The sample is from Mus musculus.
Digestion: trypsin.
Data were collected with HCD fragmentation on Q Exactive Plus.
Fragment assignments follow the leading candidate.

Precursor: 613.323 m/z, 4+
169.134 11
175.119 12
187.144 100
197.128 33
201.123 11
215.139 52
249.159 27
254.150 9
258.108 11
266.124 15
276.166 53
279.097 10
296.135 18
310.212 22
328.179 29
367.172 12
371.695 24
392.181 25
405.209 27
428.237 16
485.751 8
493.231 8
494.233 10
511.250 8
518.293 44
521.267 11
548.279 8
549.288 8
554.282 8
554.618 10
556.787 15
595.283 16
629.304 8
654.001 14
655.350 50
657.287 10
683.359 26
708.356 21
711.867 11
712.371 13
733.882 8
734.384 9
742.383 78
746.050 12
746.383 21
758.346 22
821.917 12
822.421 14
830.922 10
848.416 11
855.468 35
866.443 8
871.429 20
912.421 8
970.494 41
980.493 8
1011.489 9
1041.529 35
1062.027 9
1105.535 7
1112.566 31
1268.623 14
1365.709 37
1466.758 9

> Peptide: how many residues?
22 residues long.

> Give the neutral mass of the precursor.
In daltons, 2449.263, from (m/z − 1.00728) × 4.

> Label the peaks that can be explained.
175.119 y1 | 187.144 a2 | 197.128 b2-H2O | 201.123 internal LS | 215.139 b2 | 254.150 internal PGV | 258.108 internal AAD | 266.124 internal AH[+57.0215] | 276.166 y2 | 279.097 internal YD | 296.135 internal H[+57.0215]T | 310.212 b3-H2O | 328.179 y5++ | 367.172 internal AH[+57.0215]T | 371.695 y6++ | 392.181 internal LYD | 405.209 y3 | 428.237 y7++ | 485.751 y8++ | 493.231 internal TLYD | 494.233 internal DIAH[+57.0215] | 511.250 internal PGVAAD | 518.293 y4 | 521.267 y9++ | 548.279 y10-NH3++ | 554.282 y15+++ | 554.618 y15+++ iso1 | 556.787 y10++ | 654.001 y18+++ | 655.350 y5 | 683.359 y13++ | 708.356 y19+++ | 733.882 y14++ | 734.384 y14++ iso1 | 742.383 y6 | 746.050 y20+++ | 746.383 y20+++ iso1 | 821.917 y15-H2O++ | 822.421 y15-H2O++ iso1 | 830.922 y15++ | 855.468 y7 | 866.443 y16++ | 970.494 y8 | 980.493 y18++ | 1041.529 y9 | 1062.027 y19++ | 1112.566 y10 | 1365.709 y13 | 1466.758 y14

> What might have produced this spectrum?
LTLYDIAH[+57.0215]TPGVAADLSHIETR
ID confidence: high
Close rivals: none

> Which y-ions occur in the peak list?
y1, y2, y3, y4, y5, y6, y7, y8, y9, y10, y13, y14, y15, y16, y18, y19 and y20.

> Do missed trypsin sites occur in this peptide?
Missed cleavages: none.

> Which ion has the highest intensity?
mz=187.144; ion=a2; description=the first 2 residues (LT), charge 1+, minus CO

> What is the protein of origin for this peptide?
Malate dehydrogenase, mitochondrial (Mdh2, P08249), residues 53 to 74.